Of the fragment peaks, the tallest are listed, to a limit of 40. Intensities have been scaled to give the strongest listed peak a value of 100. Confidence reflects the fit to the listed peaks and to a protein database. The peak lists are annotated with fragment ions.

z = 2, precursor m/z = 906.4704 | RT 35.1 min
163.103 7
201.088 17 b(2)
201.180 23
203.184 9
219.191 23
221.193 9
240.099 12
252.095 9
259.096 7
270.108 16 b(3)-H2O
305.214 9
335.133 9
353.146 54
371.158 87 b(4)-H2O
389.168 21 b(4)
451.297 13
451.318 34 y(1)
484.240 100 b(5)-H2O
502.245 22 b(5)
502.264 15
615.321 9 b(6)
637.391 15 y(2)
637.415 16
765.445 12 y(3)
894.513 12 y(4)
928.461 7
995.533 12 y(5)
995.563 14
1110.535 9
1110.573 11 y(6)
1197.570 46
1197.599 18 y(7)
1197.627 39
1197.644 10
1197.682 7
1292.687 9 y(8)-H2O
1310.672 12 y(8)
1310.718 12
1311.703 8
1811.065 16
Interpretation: (+42.01)-ASSTLISDTEQWK(+304.21) (high, 99%)
Modifications: acetylation on the N-terminus and an iTRAQ 8-plex tag on K13
Precursor error: +0.4 ppm
Explained intensity: 51%
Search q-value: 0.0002

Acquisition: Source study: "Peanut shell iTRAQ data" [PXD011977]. Sample species: Arachis hypogaea. Experimental condition: run type: fraction series; material: shell; extract: high-pH reversed-phase peptide fraction; itraq channels: mixed treatment conditions. For digestion, trypsin was used. MS/MS acquired on TripleTOF 5600.